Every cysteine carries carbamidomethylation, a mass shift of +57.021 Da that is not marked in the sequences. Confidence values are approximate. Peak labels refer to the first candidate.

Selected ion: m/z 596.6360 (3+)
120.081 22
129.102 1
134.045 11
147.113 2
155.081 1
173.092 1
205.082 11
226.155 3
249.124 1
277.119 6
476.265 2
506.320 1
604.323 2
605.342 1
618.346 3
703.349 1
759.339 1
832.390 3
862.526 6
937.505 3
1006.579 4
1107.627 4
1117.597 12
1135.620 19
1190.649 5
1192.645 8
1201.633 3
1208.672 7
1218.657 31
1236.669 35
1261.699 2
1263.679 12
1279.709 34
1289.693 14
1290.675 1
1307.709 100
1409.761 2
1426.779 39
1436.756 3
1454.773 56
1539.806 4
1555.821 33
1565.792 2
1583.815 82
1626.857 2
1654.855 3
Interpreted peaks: y1 +D = 134.045, y2 +A = 205.082, b7 = 862.526, b9 +GS = 1006.579, b10 +E = 1135.620, b11 +T = 1236.669, b12 +A = 1307.709, b13 +F = 1454.773, b14 +E = 1583.815, b15 +A = 1654.855, b4-NH3 = 506.320, b11-H2O = 1218.657, b12-H2O = 1289.693, b12-NH3 = 1290.675, b13-H2O = 1436.756, a10 = 1107.627, a11 = 1208.672, a12 = 1279.709, a13 = 1426.779, a14 = 1555.821, a15 = 1626.857, int(TA-H2O) = 155.081, int(TA) = 173.092, int(FE-CO) = 249.124, int(FE) = 277.119, imm(F) = 120.081
Possible sequences:
  RRPIPIEGSETAFEAD [0.99]
Theoretical neutral mass: 1786.8850 Da
Error: +0.7 ppm
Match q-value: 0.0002
Measured neutral mass: 1786.886 Da
Order not fixed by the main ion series: R1-E7, G8-S9

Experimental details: Digested with trypsin. MS used: Orbitrap Exploris 480.